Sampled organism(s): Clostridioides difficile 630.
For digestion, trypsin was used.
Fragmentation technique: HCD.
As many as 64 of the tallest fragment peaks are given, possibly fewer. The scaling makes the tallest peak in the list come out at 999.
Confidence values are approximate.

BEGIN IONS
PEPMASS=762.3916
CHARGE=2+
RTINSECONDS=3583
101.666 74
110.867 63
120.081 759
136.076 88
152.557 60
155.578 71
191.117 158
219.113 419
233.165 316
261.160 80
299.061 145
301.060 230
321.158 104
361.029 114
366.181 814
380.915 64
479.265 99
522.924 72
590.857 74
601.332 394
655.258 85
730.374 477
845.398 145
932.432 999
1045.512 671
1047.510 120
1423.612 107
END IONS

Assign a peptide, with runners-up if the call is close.
- AFFIISDEPESLR (prob. 99%)

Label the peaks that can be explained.
imm(F) 120.081, a2 191.117, b2 219.113, int FI-CO 233.165, int FI 261.160, b3 366.181, b4 479.265, y5 601.332, y6 730.374, y7 845.398, y8 932.432, y9 1045.512

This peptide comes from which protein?
Membrane protein (CD630_19500, Q187R0), residues 203 to 215.

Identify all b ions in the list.
b2, b3 and b4.